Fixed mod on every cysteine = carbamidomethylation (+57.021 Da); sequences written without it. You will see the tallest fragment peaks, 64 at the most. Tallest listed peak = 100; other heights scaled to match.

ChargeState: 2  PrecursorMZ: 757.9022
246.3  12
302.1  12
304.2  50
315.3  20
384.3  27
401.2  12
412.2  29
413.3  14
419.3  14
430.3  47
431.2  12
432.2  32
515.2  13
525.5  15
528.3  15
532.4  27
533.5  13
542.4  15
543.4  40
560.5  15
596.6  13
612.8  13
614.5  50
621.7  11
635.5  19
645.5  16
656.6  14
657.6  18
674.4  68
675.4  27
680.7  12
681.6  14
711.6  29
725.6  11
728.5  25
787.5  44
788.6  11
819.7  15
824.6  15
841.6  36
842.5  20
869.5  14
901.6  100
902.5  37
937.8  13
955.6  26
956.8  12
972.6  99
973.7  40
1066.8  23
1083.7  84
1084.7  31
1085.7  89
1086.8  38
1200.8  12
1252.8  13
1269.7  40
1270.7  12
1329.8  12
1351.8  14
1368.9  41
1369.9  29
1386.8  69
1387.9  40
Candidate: KGEDLANINQWVK
Est. probability: 99%
Alternative assignments: n/a
Modified residues: none
Chemical formula: C67H107N19O21
Theoretical neutral mass: 1513.7889 Da
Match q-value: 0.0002
Observed mass: 1513.790 Da
Stretches of unproven order: none
Peak annotations: y(2) 246.3, y(3) 432.2, y(4) 560.5, y(5) 674.4, y(6) 787.5, y(7) 901.6, y(8) 972.6, y(9) 1085.7, y(10) 1200.8, y(11) 1329.8, y(12) 1386.8, b(3) 315.3, b(4) 430.3, b(5) 543.4, b(6) 614.5, b(7) 728.5, b(8) 841.6, b(9) 955.6, b(10) 1083.7, b(11) 1269.7, b(11)²⁺ 635.5, b(12) 1368.9, y(4)-H2O 542.4, b(4)-H2O 412.2, b(5)-H2O 525.5, b(8)-NH3 824.6, b(12)-NH3 1351.8, b(4) 13C 431.2, y(5) 13C 675.4, y(6) 13C 788.6, b(8) 13C 842.5, y(7) 13C 902.5, b(9) 13C 956.8, y(8) 13C 973.7, b(10) 13C 1084.7, y(9) 13C 1086.8, b(11) 13C 1270.7, b(12) 13C 1369.9, y(12) 13C 1387.9

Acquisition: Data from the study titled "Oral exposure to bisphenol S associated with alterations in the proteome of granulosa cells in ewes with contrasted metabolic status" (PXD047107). The sample was sourced from Ovis aries. The sample: strain: Ile-de-France; material: granulosa cells from preovulatory follicles; fraction: gel band 1. The peptides come from proteins digested with trypsin. Mass spectrometer used: LTQ Orbitrap Velos. The fragment scans are low resolution (about ±0.5 m/z).